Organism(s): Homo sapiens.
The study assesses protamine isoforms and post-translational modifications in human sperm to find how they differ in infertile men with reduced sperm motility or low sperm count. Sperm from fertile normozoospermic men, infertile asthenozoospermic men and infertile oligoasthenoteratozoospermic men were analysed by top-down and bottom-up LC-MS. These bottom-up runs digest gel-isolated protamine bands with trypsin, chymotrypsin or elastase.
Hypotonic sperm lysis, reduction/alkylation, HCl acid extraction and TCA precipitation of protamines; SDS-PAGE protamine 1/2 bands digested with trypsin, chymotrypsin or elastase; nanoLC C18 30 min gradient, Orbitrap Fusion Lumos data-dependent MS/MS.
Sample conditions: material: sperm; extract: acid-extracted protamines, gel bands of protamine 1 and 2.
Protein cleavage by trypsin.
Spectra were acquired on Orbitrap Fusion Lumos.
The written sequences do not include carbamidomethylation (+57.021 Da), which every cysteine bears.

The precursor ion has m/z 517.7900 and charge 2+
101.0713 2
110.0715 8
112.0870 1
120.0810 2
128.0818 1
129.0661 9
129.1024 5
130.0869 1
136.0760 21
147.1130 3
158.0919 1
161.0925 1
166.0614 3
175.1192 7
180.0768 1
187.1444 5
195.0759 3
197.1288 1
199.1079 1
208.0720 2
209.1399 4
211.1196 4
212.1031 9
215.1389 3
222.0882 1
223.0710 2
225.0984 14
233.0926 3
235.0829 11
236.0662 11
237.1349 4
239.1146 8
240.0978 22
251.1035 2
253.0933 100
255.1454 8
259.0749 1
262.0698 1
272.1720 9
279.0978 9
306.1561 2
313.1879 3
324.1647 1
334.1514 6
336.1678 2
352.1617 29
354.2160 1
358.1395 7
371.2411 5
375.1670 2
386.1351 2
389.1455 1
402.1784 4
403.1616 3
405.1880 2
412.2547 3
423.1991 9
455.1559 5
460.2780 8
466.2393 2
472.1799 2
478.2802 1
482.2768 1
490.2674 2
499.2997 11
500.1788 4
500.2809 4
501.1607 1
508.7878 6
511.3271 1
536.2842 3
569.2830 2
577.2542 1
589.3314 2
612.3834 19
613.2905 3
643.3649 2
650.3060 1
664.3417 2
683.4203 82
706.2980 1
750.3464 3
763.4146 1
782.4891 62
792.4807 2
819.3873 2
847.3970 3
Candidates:
- DHVALQVPR, probability 99%
Chemical formula: C45H75N15O13; Theoretical neutral mass: 1033.5669 Da; Precursor error: -1.4 ppm; Matched intensity: 69%; Source protein: Protein chibby homolog 2 (CBY2, Q8NA61); Residues: 232-240; Taxon: Homo sapiens; Observed mass: 1033.565 Da
Fragment ions:
101.0713 imm(Q)
110.0715 imm(H)
112.0870 imm(R-NH3)
158.0919 y1-NH3
175.1192 y1
197.1288 internal-VP
209.1399 internal-HV-CO
212.1031 b4^2
225.0984 a2
235.0829 b2-H2O
237.1349 internal-HV
253.0933 b2
255.1454 y2-NH3
272.1720 y2
313.1879 internal-ALQ
324.1647 a3
334.1514 b3-H2O
352.1617 b3
354.2160 y3-NH3
371.2411 y3
405.1880 b4-H2O
412.2547 internal-VALQ
423.1991 b4
460.2780 y8^2
482.2768 y4-NH3
499.2997 y4
508.7878 precursor-H2O^2
536.2842 b5
612.3834 y5
664.3417 b6
683.4203 y6
763.4146 b7
782.4891 y7